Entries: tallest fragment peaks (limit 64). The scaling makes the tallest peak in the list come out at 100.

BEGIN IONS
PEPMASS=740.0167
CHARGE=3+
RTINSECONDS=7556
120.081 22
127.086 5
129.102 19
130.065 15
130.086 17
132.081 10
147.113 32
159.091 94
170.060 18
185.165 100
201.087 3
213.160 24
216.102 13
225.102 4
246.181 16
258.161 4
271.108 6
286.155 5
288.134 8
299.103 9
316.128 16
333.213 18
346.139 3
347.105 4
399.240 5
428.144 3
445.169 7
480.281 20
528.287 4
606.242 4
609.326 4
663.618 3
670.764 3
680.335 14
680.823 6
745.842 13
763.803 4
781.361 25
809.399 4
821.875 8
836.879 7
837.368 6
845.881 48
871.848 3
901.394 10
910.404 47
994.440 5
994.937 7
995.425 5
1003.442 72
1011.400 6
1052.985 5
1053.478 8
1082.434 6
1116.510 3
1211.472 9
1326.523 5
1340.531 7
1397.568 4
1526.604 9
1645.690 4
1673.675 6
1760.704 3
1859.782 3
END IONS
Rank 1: LVWEEAMSRFC[+57.0215]EAEFSVK [99%]
Monoisotopic mass: 2217.0235 Da; Explained intensity: 77%; Bond coverage: 13 of 17; Observed mass: 2217.028 Da; Order not shown by the fragments: M7-R9, F10-C11, E12-A13
Fragment annotation: immonium F = 120.081; y(1)-H2O = 129.102; y(1)-NH3 = 130.086; y(1) = 147.113; immonium W = 159.091; a(2) = 185.165; internal-EA = 201.087; b(2) = 213.160; y(2) = 246.181; internal-VW-CO = 258.161; internal-VW = 286.155; internal-WE-CO = 288.134; internal-WE = 316.128; y(3) = 333.213; b(3) = 399.240; internal-WEE = 445.169; y(4) = 480.281; b(4) = 528.287; y(5) = 609.326; y(12)++ = 745.842; y(13)++ = 781.361; y(7) = 809.399; y(14)-H2O++ = 836.879; y(14)-NH3++ = 837.368; y(14)++ = 845.881; y(15)-H2O++ = 901.394; y(15)++ = 910.404; y(16)-H2O++ = 994.440; y(16)-NH3++ = 994.937; y(16)++ = 1003.442; y(17)++ = 1052.985; y(17)++ isotope = 1053.478; y(9) = 1116.510

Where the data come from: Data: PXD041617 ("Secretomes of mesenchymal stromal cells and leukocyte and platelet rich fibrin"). The sample derives from Homo sapiens. Conditions of this sample: material: L-PRF conditioned medium; extract: conditioned medium, 3 kDa ultrafiltration. Protein digestion was performed with trypsin. Instrument: LTQ Orbitrap Elite (fragmentation by HCD).